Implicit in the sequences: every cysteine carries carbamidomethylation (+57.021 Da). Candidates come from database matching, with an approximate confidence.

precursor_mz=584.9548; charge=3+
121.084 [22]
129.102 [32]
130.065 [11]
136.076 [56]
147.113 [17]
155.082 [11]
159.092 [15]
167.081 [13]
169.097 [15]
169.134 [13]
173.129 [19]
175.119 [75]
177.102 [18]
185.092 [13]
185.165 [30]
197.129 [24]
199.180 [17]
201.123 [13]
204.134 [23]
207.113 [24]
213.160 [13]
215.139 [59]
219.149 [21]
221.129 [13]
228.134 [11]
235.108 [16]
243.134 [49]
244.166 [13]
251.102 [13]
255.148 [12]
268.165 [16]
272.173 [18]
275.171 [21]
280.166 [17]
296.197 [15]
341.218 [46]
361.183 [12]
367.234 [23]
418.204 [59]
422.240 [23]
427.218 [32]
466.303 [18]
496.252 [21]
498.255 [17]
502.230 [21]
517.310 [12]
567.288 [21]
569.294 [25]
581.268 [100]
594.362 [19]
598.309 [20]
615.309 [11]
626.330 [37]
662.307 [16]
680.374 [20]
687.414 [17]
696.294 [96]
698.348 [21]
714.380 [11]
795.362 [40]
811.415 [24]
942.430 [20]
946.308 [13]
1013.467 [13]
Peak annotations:
136.08,imm. Y
167.08,PS-H2O internal
173.13,SL-CO internal
175.12,y1
185.09,PS internal
201.12,SL internal
215.14,a2
243.13,b2
361.18,y3
418.20,y4
427.22,b4
498.26,PSLEA internal
569.29,PSLEAA internal
581.27,y5
696.29,y6
795.36,y7
811.42,b8
942.43,y8
1013.47,y9
Assignment: IEPSLEAAFVDYGADR, 99%
PTMs: none
Elemental formula: C78H117N19O27
Theoretical neutral mass: 1751.8366 Da
Explained intensity: 47%
Bond coverage: 10 of 15
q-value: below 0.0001
From protein: Ribonuclease E (rne, B6EIZ2)
Residues: 49-64

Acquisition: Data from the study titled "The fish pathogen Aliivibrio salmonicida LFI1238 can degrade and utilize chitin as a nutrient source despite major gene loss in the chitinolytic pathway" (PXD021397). The sample material stems from Aliivibrio salmonicida LFI1238. Sample details: strain: LFI1238; medium: minimal medium with 1% beta-chitin as sole carbon source; time: mid-exponential phase. The sample was digested using trypsin. Fragmentation by HCD; spectra measured on Q Exactive.